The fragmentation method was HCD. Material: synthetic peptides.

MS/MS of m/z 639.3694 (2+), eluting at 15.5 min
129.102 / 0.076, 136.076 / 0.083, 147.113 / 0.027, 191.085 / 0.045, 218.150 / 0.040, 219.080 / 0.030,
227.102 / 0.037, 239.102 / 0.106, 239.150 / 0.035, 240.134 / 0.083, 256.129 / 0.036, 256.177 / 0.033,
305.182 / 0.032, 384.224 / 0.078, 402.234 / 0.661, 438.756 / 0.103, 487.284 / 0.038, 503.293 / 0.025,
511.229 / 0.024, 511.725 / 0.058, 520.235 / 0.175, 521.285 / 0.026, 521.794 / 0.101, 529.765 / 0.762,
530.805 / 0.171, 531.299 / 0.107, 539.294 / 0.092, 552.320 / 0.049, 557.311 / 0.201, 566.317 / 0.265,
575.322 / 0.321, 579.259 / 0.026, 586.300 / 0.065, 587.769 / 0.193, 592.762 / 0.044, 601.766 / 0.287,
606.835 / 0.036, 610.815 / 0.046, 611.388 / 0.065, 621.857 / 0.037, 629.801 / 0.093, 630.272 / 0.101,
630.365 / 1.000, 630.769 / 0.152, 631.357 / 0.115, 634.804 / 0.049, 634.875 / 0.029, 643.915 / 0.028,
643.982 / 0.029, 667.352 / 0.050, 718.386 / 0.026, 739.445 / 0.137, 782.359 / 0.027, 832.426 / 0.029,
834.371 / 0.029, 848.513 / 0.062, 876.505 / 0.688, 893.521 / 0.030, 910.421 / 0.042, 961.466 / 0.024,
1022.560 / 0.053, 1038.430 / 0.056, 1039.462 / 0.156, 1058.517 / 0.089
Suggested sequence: VREIIQHPSAK
Est. probability: 0.99
Formula: C56H96N18O16
Stretches of unproven order: V1-R2
Annotation:
- 129.102: y1-H2O
- 147.113: y1
- 218.150: y2
- 239.150: b2-NH3
- 256.129: PSA internal
- 256.177: b2
- 305.182: y3
- 384.224: y4-H2O
- 402.234: y4
- 438.756: b7(2+)
- 487.284: b8(2+)
- 521.285: y5-H2O
- 521.794: b9-H2O(2+)
- 539.294: y5
- 557.311: b10-H2O(2+)
- 566.317: b10(2+)
- 611.388: b5
- 630.365: precursor-H2O(2+)
- 667.352: y6
- 739.445: b6
- 848.513: a7
- 876.505: b7
- 893.521: y8
- 1022.560: y9